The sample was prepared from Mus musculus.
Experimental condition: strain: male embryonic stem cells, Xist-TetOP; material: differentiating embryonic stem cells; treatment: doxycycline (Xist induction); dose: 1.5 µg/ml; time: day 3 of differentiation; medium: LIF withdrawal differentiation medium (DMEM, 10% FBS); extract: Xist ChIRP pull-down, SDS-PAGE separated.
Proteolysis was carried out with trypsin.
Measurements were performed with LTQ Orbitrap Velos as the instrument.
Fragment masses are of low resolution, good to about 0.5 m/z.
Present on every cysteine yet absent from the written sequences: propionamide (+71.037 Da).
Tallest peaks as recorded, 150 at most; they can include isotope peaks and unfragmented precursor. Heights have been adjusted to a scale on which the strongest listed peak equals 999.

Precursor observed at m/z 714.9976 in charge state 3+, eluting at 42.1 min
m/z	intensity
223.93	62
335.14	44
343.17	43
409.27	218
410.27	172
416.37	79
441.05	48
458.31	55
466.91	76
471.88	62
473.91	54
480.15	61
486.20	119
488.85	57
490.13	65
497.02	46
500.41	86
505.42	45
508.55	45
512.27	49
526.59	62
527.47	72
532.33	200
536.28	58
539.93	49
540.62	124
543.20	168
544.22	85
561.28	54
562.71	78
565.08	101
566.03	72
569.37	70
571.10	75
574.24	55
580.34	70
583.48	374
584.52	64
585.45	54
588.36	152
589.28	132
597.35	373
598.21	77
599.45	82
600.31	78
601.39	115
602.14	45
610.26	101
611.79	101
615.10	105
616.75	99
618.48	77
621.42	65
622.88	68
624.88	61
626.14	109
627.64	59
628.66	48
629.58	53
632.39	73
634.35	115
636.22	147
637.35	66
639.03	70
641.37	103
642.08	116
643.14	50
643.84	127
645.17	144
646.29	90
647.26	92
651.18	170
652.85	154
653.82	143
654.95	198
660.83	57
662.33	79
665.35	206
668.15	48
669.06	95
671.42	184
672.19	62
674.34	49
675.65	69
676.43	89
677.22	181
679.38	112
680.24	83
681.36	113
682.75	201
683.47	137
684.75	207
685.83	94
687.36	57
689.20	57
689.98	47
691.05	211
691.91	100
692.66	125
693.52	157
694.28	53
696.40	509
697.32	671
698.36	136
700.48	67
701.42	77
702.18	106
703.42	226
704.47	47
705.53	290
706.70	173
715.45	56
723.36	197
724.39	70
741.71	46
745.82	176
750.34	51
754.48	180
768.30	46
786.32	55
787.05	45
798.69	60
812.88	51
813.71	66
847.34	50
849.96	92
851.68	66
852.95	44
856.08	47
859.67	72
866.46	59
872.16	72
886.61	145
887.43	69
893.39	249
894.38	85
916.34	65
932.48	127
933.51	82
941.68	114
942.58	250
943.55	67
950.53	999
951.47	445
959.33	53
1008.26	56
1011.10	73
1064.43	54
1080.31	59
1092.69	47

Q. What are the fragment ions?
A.
335.14	y3
486.20	b4
597.35	b10^2
601.39	b5
626.14	b11^2
636.22	y5
637.35	y5 isotope
679.38	y12^2
723.36	y6
724.39	y6 isotope
754.48	b14^2
786.32	b7
893.39	y8
894.38	y8 isotope
950.53	y9
951.47	y9 isotope

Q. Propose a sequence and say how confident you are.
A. NQQDDGKM[Oxidation]FIGGLSWDTSK
ID confidence: very strong, 99%

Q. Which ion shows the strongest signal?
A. m/z 950.53 represents y9, namely the last 9 residues (GGLSWDTSK), charge 1+.